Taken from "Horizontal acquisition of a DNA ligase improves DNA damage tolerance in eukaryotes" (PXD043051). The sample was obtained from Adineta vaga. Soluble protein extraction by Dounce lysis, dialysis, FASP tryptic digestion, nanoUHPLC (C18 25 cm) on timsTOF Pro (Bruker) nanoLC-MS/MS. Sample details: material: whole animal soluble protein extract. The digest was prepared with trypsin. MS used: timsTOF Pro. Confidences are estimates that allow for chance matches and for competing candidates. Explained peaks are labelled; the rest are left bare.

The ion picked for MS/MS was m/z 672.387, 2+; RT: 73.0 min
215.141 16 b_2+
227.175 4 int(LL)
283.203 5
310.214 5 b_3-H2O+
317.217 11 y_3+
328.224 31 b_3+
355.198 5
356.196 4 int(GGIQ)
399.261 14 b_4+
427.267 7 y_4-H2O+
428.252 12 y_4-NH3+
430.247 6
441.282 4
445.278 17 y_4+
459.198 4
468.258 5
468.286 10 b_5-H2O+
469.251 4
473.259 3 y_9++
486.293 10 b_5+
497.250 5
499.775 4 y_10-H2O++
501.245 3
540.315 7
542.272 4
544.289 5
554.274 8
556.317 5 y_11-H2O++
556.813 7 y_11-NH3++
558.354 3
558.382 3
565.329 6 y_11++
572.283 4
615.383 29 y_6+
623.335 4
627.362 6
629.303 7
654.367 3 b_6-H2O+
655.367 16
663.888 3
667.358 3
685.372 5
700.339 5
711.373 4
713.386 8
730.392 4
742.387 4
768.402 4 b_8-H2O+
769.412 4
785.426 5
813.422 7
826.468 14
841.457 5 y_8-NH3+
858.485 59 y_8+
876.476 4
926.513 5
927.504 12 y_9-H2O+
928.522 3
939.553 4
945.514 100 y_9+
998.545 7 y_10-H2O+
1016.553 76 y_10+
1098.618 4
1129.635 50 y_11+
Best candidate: TLLASWGGIQLGK, almost certain, 99%
Chemical formula: C62H102N16O17 | Theoretical neutral mass: 1342.7609 Da | Intensity explained: 72% | Bonds covered: 7 of 12 | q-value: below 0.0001 | Precursor neutral mass: 1342.759 Da